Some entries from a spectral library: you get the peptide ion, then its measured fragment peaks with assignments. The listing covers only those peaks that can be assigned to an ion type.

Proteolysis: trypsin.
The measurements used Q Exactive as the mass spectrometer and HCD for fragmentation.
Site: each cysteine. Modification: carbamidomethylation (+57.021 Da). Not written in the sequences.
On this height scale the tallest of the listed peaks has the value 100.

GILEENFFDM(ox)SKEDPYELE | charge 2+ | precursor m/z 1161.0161
171.113	47	b2
233.129	54	internal-PY-CO
241.082	10	internal-EE-H2O
243.134	71	y2-H2O
259.093	15	internal-EE
261.124	52	internal-PY
261.144	41	y2
284.197	54	b3
293.113	14	internal-YE
355.125	19	internal-EEN-H2O
372.176	33	y3-H2O
373.132	11	internal-EEN
385.245	16	a4
390.166	100	internal-PYE
413.240	21	b4
486.219	11	internal-LEEN
503.250	26	internal-PYEL
505.193	20	internal-EDPY
514.288	11	a5
542.284	10	b5
639.299	17	b6-NH3
650.304	53	y5
786.370	14	b7-NH3
1022.464	17	y8
1109.497	17	y9
1256.524	11	y10
1371.570	31	y11
1454.640	18	y12-CH4SO
1501.617	11	y12-NH3
1502.612	12	y12-NH3 isotope
1518.634	29	y12
1601.703	9	y13-CH4SO
1607.717	21	b14-CH4SO
1648.663	9	y13-NH3
1654.701	13	b14-NH3
1671.722	43	b14
1715.745	9	y14-CH4SO
1779.736	12	y14
Estimated probability: 99%

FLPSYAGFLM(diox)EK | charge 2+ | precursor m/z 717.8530
102.055	6	immonium E
120.081	100	immonium F
129.102	18	y1-H2O
130.086	10	y1-NH3
136.076	35	immonium Y
147.113	15	y1
157.097	35	internal-PS-CO
167.082	15	internal-PS-H2O
183.149	6	internal-LP-CO
185.092	47	internal-PS
211.144	5	internal-LP
233.165	67	a2
235.108	3	internal-YA
258.145	6	y2-H2O
261.159	14	b2
276.134	4	internal-AGF
276.154	4	y2
277.121	4	internal-LM(diox)
330.145	15	internal-PSY-H2O
348.155	12	internal-PSY
419.193	7	internal-PSYA
439.186	17	y3
552.272	14	y4
587.777	22	y10++
699.338	9	y5
756.360	39	y6
827.397	31	y7
990.460	27	y8
1059.484	3	y9-H2O
1077.492	34	y9
1174.545	31	y10
Estimated probability: 90%

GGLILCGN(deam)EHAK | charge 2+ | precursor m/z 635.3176
110.072	20	immonium H
129.102	25	y1-H2O
130.086	7	y1-NH3
143.118	4	internal-GL-CO
147.113	12	y1
171.113	3	internal-GL
199.180	24	internal-LI-CO
200.139	12	a3
201.123	10	y2-NH3
209.103	7	internal-HA
218.150	9	y2
227.175	12	internal-LI
228.134	100	b3
313.223	33	a4
341.218	32	b4
355.209	17	y3
465.212	9	y8++
484.250	5	y4
521.754	4	y9++
798.318	5	y7-H2O
816.330	63	y7
911.403	3	y8-H2O
912.391	5	y8-NH3
929.414	76	y8
1042.495	11	y9
Estimated probability: 95%